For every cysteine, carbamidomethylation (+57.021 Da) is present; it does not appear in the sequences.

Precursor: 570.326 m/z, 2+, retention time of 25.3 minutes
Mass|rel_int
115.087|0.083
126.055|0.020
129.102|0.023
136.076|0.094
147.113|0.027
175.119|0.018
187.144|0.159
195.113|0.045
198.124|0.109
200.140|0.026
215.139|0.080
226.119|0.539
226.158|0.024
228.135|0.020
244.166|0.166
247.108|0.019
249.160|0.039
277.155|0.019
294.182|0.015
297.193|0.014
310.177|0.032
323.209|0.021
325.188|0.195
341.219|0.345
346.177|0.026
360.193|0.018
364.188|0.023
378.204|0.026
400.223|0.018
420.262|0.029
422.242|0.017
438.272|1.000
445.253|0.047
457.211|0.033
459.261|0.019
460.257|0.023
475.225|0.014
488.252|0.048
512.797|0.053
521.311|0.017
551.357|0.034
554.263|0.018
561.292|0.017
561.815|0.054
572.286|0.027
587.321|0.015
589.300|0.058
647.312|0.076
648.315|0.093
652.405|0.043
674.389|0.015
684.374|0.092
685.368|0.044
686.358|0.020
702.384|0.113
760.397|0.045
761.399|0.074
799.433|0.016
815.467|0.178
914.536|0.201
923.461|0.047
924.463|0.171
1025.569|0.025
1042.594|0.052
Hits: {"PQVYTIPPPK": "very strong, 99%"}
Modified residues: none
Theoretical neutral mass: 1138.6386 Da
Precursor neutral mass: 1138.637 Da
Termini: one end was not made by the enzyme
Labelled peaks:
y4	438.27
b2	226.12
y3	341.22
y8	914.54
b3	325.19
y7	815.47
y2	244.17
int TI-CO	187.14
b6	702.38
a2	198.12
imm Y	136.08
b6-H2O	684.37
int TI	215.14
b5	589.30
p-NH3^2+	561.82
y9-H2O^2+	512.80
y9	1042.59
b4	488.25
int PP	195.11
y6	652.41
y5	551.36
y4-H2O	420.26
y1	147.11
int QV-CO	200.14
int VYT-H2O	346.18
int YTI	378.20
y9-NH3	1025.57
y2-H2O	226.16
int VYT	364.19
y1-H2O	129.10
a4	460.26
y3-H2O	323.21
int QV	228.14
int YTI-H2O	360.19
b7	799.43
a6	674.39
a3	297.19

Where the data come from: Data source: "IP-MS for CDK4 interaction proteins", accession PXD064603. The sample is from Homo sapiens. Digestion protease: trypsin. Setup: Orbitrap Fusion Lumos, HCD.